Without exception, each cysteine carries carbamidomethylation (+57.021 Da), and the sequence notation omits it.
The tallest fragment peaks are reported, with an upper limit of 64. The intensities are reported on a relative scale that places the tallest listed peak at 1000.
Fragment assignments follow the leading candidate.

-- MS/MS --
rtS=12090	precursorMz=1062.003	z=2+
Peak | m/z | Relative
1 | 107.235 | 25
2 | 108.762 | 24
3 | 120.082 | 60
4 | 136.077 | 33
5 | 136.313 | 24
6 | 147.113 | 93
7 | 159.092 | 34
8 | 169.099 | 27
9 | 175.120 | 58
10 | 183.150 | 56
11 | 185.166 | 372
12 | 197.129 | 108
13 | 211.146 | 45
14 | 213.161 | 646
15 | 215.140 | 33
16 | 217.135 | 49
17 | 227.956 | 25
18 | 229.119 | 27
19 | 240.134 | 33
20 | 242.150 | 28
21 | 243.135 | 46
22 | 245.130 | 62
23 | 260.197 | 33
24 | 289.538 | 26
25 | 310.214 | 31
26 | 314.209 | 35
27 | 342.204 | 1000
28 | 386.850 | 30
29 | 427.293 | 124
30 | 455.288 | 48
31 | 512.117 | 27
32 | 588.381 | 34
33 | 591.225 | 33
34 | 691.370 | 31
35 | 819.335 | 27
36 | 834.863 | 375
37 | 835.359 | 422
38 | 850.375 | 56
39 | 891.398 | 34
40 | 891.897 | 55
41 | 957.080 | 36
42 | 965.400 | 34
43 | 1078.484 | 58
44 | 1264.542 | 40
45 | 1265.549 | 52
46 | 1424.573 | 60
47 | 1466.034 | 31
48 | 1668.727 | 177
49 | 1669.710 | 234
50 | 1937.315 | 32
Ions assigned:
| m/z | ion |
|---|---|
| 147.113 | y1 |
| 260.197 | y2 |
| 850.375 | y6 |
| 965.400 | y7 |
| 1078.484 | y8 |
| 1264.542 | y10 |
| 1424.573 | y11 |
| 1668.727 | y13 |
| 834.863 | y13^2 |
| 891.398 | y14^2 |
| 213.161 | b2 |
| 342.204 | b3 |
| 455.288 | b4 |
| 185.166 | a2 |
| 314.209 | a3 |
| 427.293 | a4 |
| 183.150 | int(IP-CO) |
| 211.146 | int(IP) |
| 215.140 | int(Q[Deamidated]I-CO) |
| 217.135 | int(PF-CO) |
| 229.119 | int(VQ[Deamidated]) |
| 243.135 | int(Q[Deamidated]I) |
| 245.130 | int(PF) |
| 591.225 | int(PFCGE) |
| 120.082 | immonium F |
| 159.092 | immonium W |
| 835.359 | y13^2 isotope |
| 891.897 | y14^2 isotope |
| 1265.549 | y10 isotope |
Assignment: IVQ[Deamidated]IPFCGEIDCEDWIK
Estimated probability: 0.99
PTMs: deamidation on Q3; Calculated mass: 2121.9751 Da; Matched intensity: 82%; Protein match: Bifunctional glutamate/proline--tRNA ligase (EPRS1, P07814); Taxon: Homo sapiens; Neutral mass: 2121.991 Da

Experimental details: Origin (species): Homo sapiens. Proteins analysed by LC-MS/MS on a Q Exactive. Recorded for this sample: method: Q Exactive, LC-MS/MS. Proteolysis: trypsin. Fragmentation was done with HCD.